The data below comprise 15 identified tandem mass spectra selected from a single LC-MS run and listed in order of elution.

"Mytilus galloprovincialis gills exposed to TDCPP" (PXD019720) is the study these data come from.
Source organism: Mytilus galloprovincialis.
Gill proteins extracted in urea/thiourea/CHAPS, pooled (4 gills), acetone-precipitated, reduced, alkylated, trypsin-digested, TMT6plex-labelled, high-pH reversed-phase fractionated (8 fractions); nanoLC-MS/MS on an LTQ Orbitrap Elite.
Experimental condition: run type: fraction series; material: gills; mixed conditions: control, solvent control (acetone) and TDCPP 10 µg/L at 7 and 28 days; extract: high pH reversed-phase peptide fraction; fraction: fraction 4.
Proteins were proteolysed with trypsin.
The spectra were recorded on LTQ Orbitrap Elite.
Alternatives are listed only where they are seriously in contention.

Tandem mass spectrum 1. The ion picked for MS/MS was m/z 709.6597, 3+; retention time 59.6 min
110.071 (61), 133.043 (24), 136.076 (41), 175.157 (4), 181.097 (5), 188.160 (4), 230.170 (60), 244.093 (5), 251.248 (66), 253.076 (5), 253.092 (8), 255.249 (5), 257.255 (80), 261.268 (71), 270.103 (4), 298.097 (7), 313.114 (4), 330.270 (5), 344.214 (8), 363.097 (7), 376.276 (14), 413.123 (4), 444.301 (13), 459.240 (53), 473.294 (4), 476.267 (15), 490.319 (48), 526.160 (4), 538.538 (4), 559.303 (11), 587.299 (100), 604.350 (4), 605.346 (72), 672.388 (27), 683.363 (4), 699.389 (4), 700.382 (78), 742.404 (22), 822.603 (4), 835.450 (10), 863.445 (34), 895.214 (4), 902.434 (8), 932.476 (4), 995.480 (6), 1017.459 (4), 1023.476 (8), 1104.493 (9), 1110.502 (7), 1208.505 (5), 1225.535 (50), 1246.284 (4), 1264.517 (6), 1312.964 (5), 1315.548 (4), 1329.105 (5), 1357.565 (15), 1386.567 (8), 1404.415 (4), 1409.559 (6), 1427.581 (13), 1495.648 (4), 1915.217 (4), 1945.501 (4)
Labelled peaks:
  376.28 y1
  490.32 y2
  605.35 y3
  742.40 y4
  902.43 y5
  1017.46 y6
  1104.49 y7
  1264.52 y8
  1427.58 y9
  344.21 b1
  459.24 b2
  587.30 b3
  700.38 b4
  863.45 b5
  1023.48 b6
  1110.50 b7
  1225.54 b8
  473.29 y2-NH3
  1208.51 b8-NH3
  559.30 a3
  672.39 a4
  835.45 a5
  995.48 a6
  244.09 internal DQ
  253.09 internal HD
  270.10 internal C[+57.0215]H-CO
  298.10 internal C[+57.0215]H
  363.10 internal C[+57.0215]SD
  413.12 internal DC[+57.0215]H
  526.16 internal YC[+57.0215]SD
  110.07 imm(H)
  133.04 imm(C(cam))
  136.08 imm(Y)
  230.17 cleaved tag
Call: [+229.1629]-NDQIYC[+57.0215]SDC[+57.0215]HDNK[+229.1629], almost certain, 99%

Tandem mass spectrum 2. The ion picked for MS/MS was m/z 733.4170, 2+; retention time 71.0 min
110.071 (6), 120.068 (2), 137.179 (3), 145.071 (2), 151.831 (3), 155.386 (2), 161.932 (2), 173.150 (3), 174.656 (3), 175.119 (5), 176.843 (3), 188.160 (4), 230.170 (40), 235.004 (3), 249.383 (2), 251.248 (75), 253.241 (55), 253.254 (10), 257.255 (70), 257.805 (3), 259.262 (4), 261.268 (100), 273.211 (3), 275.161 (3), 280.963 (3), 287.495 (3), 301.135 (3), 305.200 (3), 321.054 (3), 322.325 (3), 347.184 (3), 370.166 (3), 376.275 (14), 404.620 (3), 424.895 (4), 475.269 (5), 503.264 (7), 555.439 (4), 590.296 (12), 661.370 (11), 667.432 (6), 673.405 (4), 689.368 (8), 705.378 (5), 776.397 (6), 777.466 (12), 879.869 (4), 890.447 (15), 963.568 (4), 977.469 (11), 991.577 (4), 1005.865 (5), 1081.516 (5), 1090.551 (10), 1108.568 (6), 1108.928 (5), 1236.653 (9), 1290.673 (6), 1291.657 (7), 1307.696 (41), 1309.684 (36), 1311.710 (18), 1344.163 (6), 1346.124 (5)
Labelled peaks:
  376.28 y1
  777.47 y5
  963.57 y7
  503.26 b3
  590.30 b4
  689.37 b5
  776.40 b6
  890.45 b7
  977.47 b8
  1090.55 b9
  673.41 y4-NH3
  475.27 a3
  661.37 a5
  230.17 cleaved tag
Call: [+229.1629]-SGESVSNSLK[+229.1629], highly likely, 90%

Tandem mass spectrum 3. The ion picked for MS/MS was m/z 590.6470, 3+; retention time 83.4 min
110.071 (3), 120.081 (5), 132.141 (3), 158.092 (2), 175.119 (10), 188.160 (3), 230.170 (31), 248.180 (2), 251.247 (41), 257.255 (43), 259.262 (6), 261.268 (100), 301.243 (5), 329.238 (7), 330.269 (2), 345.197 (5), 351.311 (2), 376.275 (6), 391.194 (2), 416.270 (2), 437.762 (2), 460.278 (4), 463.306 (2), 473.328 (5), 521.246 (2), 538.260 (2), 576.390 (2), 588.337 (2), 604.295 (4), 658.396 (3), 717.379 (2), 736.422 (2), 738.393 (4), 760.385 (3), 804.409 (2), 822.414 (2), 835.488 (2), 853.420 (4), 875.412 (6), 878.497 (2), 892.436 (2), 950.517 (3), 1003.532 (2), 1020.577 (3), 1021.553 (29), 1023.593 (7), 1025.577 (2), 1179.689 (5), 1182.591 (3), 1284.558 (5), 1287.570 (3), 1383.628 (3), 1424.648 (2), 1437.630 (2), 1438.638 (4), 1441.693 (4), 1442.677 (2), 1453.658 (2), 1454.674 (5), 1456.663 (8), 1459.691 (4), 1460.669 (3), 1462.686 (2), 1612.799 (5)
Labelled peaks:
  175.12 y1
  391.19 y3
  538.26 y4
  1182.59 y8
  1441.69 y10
  329.24 b1
  460.28 b2
  588.34 b3
  760.39 b5
  875.41 b6
  158.09 y1-NH3
  878.50 y5-NH3
  301.24 a1
  120.08 imm(F)
  230.17 cleaved tag
Call: [+229.1629]-VMQGDDK[+229.1629]FSER, highly likely, 90%

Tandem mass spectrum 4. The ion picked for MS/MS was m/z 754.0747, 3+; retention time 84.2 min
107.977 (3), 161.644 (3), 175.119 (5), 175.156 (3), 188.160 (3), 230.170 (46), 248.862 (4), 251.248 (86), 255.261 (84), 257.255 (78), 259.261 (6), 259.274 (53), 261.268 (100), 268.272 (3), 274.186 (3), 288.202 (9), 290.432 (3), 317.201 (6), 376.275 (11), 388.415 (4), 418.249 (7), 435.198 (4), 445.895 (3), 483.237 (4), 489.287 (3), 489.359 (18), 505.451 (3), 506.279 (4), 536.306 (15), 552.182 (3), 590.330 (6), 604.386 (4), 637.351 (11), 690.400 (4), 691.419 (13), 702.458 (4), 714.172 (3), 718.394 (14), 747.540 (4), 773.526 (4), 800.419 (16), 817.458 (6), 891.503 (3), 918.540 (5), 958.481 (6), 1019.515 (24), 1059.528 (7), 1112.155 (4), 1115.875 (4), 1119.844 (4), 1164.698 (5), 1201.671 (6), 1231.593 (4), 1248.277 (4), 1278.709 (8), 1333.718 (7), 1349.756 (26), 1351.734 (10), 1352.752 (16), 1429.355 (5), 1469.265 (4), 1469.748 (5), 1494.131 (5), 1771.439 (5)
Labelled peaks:
  376.28 y1
  536.31 y2
  637.35 y3
  800.42 y4
  958.48 y6
  1059.53 y7
  1231.59 y9
  702.46 b2
  1201.67 b7
  317.20 a1
  773.53 a3
  230.17 cleaved tag
Call: [+229.1629]-DK[+229.1629]VVEGDTGTYTC[+57.0215]K[+229.1629], highly likely, 90%

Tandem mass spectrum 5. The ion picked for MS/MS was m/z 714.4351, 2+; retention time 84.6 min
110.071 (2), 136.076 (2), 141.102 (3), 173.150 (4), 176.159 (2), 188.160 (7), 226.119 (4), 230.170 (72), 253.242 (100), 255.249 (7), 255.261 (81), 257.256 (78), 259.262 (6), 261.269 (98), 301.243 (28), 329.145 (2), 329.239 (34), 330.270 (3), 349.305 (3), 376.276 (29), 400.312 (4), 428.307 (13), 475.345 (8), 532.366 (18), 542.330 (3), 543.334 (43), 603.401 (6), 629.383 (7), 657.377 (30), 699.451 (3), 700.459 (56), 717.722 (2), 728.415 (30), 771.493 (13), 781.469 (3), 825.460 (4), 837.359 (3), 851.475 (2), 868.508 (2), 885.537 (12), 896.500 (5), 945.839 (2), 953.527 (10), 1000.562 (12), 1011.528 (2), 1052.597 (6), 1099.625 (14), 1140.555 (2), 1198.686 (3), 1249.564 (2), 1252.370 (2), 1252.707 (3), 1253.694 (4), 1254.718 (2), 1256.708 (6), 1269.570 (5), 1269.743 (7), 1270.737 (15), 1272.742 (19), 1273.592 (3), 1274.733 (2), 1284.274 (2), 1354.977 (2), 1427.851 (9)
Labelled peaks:
  376.28 y1
  475.35 y2
  532.37 y3
  603.40 y4
  700.46 y5
  771.49 y6
  885.54 y7
  1000.56 y8
  1099.63 y9
  329.24 b1
  428.31 b2
  543.33 b3
  657.38 b4
  728.42 b5
  825.46 b6
  896.50 b7
  953.53 b8
  1052.60 b9
  868.51 y7-NH3
  301.24 a1
  400.31 a2
  629.38 a4
  226.12 internal PAG
  329.15 internal VDN
  230.17 cleaved tag
Call: [+229.1629]-VVDNAPAGVK[+229.1629], almost certain, 99%

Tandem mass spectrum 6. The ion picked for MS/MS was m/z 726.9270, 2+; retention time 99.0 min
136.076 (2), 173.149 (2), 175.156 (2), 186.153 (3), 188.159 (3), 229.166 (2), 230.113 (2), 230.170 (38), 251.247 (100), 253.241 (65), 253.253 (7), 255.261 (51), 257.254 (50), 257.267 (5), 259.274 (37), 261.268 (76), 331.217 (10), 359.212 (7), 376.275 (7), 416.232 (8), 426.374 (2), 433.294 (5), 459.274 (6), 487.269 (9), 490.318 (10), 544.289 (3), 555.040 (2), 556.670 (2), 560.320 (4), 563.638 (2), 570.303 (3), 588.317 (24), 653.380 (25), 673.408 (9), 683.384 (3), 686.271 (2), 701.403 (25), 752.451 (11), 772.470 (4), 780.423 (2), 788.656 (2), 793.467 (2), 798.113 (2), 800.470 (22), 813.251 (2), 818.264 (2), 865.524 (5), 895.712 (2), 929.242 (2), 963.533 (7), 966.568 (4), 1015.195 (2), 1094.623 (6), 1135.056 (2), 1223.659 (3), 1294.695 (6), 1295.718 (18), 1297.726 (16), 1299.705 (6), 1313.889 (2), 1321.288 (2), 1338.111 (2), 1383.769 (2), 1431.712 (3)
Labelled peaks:
  376.28 y1
  433.29 y2
  490.32 y3
  653.38 y4
  752.45 y5
  865.52 y6
  359.21 b1
  416.23 b2
  487.27 b3
  588.32 b4
  701.40 b5
  800.47 b6
  963.53 b7
  570.30 b4-H2O
  683.38 b5-H2O
  331.22 a1
  459.27 a3
  560.32 a4
  673.41 a5
  772.47 a6
  230.11 internal GAT
  136.08 imm(Y)
  230.17 cleaved tag
Call: [+229.1629]-EGATLVYGGK[+229.1629], almost certain, 99%

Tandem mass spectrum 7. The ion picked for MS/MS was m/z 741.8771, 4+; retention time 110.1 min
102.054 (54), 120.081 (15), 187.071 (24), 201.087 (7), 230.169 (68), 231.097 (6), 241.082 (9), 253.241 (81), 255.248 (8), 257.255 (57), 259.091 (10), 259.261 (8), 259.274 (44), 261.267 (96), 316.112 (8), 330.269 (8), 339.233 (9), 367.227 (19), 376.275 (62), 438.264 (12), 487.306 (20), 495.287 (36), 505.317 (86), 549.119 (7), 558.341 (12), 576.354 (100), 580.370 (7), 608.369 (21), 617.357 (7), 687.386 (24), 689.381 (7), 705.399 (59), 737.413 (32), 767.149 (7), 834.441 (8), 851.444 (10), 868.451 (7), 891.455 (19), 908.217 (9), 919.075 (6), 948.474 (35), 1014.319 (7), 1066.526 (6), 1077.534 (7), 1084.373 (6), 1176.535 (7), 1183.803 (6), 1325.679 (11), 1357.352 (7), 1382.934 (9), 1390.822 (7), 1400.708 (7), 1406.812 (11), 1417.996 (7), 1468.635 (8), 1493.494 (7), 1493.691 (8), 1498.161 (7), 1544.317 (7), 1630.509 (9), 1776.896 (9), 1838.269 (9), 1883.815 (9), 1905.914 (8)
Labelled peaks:
  376.28 y1
  505.32 y2
  576.35 y3
  705.40 y4
  834.44 y5
  891.46 y6
  948.47 y7
  1077.53 y8
  367.23 b1
  438.26 b2
  495.29 b3
  608.37 b4
  737.41 b5
  868.45 b6
  851.44 b11^2
  487.31 y2-H2O
  558.34 y3-H2O
  687.39 y4-H2O
  339.23 a1
  187.07 internal GE
  201.09 internal EA
  231.10 internal EE-CO
  241.08 internal EE-H2O
  259.09 internal EE
  316.11 internal GEE
  689.38 internal EMAK[+229.1629]
  102.05 imm(E)
  120.08 imm(F)
  230.17 cleaved tag
Call: [+229.1629]-HAGIEMAK[+229.1629]EEFGEEGGEEAEK[+229.1629], almost certain, 99%

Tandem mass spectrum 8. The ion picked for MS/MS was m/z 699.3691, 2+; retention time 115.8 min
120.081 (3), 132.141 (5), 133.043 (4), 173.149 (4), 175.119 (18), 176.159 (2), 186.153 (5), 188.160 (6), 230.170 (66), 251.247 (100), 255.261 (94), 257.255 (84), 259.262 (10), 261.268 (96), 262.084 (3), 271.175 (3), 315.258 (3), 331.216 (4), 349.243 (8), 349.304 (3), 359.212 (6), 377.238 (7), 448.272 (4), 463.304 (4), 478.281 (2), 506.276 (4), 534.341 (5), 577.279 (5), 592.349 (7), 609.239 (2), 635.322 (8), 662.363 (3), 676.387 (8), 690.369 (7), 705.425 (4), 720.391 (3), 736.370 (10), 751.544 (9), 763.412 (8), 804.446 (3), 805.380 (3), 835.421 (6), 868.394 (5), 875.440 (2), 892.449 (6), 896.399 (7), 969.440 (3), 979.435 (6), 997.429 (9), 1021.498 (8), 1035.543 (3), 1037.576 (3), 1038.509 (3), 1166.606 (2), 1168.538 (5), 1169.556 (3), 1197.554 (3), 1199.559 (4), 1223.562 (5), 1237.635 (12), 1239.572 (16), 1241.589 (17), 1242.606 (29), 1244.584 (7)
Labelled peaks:
  175.12 y1
  662.36 y5
  763.41 y6
  892.45 y7
  1021.50 y8
  377.24 b1
  506.28 b2
  635.32 b3
  736.37 b4
  896.40 b5
  271.18 y2-NH3
  979.44 b6-H2O
  349.24 a1
  478.28 a2
  690.37 p-H2O^2
  120.08 imm(F)
  133.04 imm(C(cam))
  230.17 cleaved tag
Call: [+229.1629]-FEETC[+57.0215]TLIR, highly likely, 90%

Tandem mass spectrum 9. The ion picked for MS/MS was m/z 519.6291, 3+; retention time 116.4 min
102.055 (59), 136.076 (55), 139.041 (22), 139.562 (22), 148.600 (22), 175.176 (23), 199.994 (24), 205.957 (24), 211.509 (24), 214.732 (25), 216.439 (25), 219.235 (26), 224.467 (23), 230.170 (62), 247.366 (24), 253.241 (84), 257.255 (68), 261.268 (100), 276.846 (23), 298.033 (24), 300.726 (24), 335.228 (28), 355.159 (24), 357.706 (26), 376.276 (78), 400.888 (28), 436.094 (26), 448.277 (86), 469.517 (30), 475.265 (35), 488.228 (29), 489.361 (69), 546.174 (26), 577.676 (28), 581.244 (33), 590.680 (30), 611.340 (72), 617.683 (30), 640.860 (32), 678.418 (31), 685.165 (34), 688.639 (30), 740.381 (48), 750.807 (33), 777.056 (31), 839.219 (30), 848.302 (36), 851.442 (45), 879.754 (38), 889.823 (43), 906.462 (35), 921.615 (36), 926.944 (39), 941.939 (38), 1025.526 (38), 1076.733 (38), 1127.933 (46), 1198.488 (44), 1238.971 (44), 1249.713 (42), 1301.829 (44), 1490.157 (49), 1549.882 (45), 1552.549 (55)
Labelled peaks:
  376.28 y1
  489.36 y2
  448.28 b2
  611.34 b3
  740.38 b4
  102.06 imm(E)
  136.08 imm(Y)
  230.17 cleaved tag
Call: [+229.1629]-AFYEQAEIK[+229.1629], highly likely, 95%

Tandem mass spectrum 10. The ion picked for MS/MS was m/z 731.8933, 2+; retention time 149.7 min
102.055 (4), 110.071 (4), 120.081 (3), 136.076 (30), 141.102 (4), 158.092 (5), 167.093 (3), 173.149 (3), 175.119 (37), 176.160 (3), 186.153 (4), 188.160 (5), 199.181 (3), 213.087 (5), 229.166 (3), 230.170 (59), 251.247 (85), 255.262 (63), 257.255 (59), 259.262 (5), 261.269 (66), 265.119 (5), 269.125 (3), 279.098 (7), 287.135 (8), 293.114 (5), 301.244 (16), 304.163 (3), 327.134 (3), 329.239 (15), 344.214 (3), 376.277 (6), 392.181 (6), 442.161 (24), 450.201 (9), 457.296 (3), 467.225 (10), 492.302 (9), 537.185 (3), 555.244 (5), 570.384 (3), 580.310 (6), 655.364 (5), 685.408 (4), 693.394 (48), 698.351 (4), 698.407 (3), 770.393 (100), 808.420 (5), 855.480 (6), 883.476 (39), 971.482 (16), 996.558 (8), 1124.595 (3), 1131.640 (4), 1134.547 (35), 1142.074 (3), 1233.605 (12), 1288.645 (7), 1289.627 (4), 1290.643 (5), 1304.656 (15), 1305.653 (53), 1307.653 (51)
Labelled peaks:
  175.12 y1
  304.16 y2
  467.23 y3
  580.31 y4
  693.39 y5
  808.42 y6
  971.48 y7
  1134.55 y8
  329.24 b1
  492.30 b2
  655.36 b3
  770.39 b4
  883.48 b5
  996.56 b6
  158.09 y1-NH3
  287.14 y2-NH3
  450.20 y3-NH3
  301.24 a1
  855.48 a5
  392.18 internal YDL
  442.16 internal YYD
  555.24 internal YYDL
  102.06 imm(E)
  136.08 imm(Y)
  230.17 cleaved tag
Call: [+229.1629]-VYYDLIYER, almost certain, 99%

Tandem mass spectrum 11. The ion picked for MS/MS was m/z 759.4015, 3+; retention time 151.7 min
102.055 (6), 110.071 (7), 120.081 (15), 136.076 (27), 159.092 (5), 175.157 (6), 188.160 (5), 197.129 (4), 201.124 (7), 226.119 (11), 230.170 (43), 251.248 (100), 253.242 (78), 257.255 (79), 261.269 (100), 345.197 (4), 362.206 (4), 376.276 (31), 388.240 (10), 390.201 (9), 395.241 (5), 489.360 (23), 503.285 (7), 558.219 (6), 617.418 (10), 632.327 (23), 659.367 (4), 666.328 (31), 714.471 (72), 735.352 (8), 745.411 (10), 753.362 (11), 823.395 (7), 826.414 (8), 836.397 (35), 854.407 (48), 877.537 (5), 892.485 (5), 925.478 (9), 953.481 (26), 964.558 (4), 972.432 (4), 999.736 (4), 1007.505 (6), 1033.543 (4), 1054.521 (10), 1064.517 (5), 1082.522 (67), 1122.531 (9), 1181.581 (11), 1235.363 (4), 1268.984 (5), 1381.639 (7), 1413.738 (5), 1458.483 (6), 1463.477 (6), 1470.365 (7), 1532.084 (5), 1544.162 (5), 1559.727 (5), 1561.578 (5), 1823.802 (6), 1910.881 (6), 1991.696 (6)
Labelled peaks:
  376.28 y1
  489.36 y2
  617.42 y3
  714.47 y4
  877.54 y5
  964.56 y6
  388.24 b2
  666.33 b4
  753.36 b5
  854.41 b6
  953.48 b7
  1082.52 b8
  1181.58 b9
  735.35 b5-H2O
  836.40 b6-H2O
  1064.52 b8-H2O
  1381.64 b11-H2O
  826.41 a6
  925.48 a7
  1054.52 a8
  102.06 imm(E)
  136.08 imm(Y)
  230.17 cleaved tag
Call: [+229.1629]-SAYDSTVEVMSYPQIK[+229.1629], almost certain, 99%
Likely co-fragmented peptide: [+229.1629]-C[+57.0215]IELFDDIAEDK[+229.1629]DNYK[+229.1629]K[+229.1629], 4+, precursor 758.92. Ions: b2 503.29, b3 632.33, b4 745.41, b5 892.49, b6 1007.51, b7 1122.53

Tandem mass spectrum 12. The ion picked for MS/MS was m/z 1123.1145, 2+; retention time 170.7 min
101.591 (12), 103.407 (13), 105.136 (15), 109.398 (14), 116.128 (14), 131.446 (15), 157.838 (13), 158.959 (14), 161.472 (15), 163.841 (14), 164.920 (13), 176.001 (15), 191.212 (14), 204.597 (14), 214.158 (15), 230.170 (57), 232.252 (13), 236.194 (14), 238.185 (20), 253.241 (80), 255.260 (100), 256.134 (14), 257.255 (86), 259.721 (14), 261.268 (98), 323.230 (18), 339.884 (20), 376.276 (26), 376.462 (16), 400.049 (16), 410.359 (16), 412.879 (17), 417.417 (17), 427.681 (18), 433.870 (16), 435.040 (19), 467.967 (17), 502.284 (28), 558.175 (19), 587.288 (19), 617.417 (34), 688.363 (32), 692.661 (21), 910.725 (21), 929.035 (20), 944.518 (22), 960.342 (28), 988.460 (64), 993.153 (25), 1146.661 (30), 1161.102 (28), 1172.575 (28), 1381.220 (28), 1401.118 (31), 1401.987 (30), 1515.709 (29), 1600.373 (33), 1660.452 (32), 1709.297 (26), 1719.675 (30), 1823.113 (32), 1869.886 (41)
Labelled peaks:
  376.28 y1
  617.42 y3
  502.28 b3
  688.36 b4
  988.46 b7
  1172.58 b9
  1515.71 b12
  230.17 cleaved tag
Call: [+229.1629]-GNTWQGDIAIDDIQLK[+229.1629], highly likely, 90%

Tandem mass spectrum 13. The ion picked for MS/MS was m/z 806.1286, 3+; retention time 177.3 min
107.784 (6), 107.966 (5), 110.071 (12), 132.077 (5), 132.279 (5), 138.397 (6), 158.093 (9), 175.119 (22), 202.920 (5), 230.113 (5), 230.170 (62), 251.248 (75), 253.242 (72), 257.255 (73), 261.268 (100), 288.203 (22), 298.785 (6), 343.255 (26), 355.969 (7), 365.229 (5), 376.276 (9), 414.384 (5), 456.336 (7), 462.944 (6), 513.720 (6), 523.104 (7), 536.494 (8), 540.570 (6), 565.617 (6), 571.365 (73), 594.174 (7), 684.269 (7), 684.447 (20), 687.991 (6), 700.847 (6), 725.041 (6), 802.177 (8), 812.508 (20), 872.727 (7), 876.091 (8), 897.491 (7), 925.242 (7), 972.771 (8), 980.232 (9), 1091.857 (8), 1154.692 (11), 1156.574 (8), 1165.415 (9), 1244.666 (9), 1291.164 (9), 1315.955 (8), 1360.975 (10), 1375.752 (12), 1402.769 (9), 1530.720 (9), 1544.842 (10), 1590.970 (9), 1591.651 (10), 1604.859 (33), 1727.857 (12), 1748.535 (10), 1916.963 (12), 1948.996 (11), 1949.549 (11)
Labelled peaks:
  175.12 y1
  288.20 y2
  1375.75 y9
  1604.86 y11
  343.26 b1
  456.34 b2
  571.37 b3
  684.45 b4
  812.51 b5
  1154.69 b8
  158.09 y1-NH3
  1244.67 y8-H2O
  230.17 cleaved tag
Call: [+229.1629]-LIDIQTQLEEK[+229.1629]TEELR, almost certain, 99%

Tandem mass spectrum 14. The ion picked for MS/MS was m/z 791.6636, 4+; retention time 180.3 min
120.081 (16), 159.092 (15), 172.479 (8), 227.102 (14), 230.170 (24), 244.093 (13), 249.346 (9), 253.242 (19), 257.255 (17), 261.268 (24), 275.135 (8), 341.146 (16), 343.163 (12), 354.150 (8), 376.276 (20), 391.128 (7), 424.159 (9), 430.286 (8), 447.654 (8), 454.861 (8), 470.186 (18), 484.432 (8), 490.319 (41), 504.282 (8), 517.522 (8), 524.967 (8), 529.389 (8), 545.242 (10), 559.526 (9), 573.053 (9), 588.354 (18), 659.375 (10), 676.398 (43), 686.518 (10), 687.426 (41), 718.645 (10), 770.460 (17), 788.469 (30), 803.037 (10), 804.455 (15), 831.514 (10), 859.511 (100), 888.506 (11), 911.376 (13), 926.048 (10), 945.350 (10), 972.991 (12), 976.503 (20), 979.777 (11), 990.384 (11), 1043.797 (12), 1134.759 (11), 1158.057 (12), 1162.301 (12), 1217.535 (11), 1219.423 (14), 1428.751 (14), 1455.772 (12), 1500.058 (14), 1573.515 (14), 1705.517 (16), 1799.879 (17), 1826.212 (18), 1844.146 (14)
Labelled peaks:
  376.28 y1
  490.32 y2
  676.40 y3
  804.46 y4
  976.50 y6
  430.29 b2
  588.35 b4
  687.43 b5
  788.47 b6
  859.51 b7
  659.38 y3-NH3
  770.46 b6-H2O
  831.51 a7
  341.15 internal PEN
  343.16 internal NEV
  470.19 internal PENE
  120.08 imm(F)
  159.09 imm(W)
  230.17 cleaved tag
Call: [+229.1629]-ISTGVTAPENEVFIESGNLGDQWNK[+229.1629], highly likely, 90%

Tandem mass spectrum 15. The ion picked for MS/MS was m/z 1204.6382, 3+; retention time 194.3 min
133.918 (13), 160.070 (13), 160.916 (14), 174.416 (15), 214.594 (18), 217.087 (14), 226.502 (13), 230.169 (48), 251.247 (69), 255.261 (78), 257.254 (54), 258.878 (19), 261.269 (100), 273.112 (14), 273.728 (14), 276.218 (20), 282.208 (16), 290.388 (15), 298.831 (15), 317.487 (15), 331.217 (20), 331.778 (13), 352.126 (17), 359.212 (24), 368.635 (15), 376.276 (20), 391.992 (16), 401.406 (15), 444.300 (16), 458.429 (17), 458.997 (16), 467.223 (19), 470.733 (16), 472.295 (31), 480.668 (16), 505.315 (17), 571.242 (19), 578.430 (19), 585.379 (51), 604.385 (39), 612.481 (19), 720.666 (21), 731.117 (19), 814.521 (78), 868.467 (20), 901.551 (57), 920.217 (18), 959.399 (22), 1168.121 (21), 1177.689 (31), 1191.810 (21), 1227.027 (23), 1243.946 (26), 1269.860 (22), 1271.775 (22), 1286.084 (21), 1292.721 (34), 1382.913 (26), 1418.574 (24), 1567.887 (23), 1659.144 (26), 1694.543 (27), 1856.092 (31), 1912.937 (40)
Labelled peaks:
  376.28 y1
  505.32 y2
  604.39 y3
  814.52 y5
  901.55 y6
  1177.69 y8
  1292.72 y9
  359.21 b1
  472.30 b2
  585.38 b3
  1567.89 b9-NH3
  331.22 a1
  444.30 a2
  230.17 cleaved tag
Call: [+229.1629]-EILPK[+229.1629]EEWTNYDEDVDYLSPIVEK[+229.1629], highly likely, 90%